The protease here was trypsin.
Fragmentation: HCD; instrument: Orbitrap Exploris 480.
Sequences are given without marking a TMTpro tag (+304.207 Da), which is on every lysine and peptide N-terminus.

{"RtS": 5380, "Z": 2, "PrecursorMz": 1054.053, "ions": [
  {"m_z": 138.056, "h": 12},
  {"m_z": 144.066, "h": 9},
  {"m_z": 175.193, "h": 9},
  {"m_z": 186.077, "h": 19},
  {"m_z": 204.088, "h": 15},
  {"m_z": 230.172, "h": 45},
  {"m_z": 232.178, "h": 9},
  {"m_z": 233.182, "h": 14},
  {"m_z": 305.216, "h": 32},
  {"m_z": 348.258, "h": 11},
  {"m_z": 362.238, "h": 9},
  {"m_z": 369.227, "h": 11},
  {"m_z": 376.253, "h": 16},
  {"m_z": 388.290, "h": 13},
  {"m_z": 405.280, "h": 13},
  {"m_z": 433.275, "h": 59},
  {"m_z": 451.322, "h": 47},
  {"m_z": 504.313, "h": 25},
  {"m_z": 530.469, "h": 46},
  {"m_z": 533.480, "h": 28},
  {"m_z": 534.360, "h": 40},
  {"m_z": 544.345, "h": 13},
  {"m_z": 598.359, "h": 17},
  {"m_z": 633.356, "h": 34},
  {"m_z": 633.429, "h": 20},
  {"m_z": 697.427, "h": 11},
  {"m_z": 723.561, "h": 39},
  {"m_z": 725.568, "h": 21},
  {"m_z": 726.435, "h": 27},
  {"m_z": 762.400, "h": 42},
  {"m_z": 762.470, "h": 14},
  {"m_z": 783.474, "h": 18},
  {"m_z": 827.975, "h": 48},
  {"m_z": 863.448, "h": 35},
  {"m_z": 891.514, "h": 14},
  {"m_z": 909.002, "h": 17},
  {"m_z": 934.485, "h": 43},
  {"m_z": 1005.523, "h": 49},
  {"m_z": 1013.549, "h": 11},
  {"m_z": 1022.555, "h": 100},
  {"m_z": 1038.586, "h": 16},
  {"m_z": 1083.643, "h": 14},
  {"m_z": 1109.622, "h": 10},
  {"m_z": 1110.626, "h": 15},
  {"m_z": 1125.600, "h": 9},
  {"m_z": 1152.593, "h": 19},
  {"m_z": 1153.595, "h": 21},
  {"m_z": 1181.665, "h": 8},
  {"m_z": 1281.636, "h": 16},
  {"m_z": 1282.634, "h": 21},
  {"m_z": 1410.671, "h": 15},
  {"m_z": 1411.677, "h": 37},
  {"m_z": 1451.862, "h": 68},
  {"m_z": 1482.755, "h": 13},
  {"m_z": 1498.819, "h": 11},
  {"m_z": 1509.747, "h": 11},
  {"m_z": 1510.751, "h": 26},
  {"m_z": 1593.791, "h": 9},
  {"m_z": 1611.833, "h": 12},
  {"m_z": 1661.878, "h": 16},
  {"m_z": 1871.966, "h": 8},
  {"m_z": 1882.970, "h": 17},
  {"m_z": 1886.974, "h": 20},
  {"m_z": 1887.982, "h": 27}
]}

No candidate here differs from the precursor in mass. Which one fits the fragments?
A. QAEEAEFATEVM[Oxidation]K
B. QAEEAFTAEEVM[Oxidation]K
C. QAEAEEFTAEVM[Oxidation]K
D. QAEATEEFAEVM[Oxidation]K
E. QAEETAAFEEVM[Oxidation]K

Answer: E
The counts of b and y ions that match are 10 for A, 11 for B, 9 for C, 10 for D and 14 for E.

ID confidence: very high
Peak annotations:
whole tag: 305.216
a1: 405.280
b1: 433.275
y1: 451.322
b2: 504.313
y2-CH4SO: 534.360
y2: 598.359
b3: 633.356
y3-CH4SO: 633.429
y3: 697.427
b4: 762.400
y4-CH4SO: 762.470
b5: 863.448
y5-CH4SO: 891.514
b6: 934.485
b7: 1005.523
y6-CH4SO: 1038.586
y7-CH4SO: 1109.622
b8: 1152.593
b8 isotope: 1153.595
b9: 1281.636
b9 isotope: 1282.634
b10: 1410.671
b11: 1509.747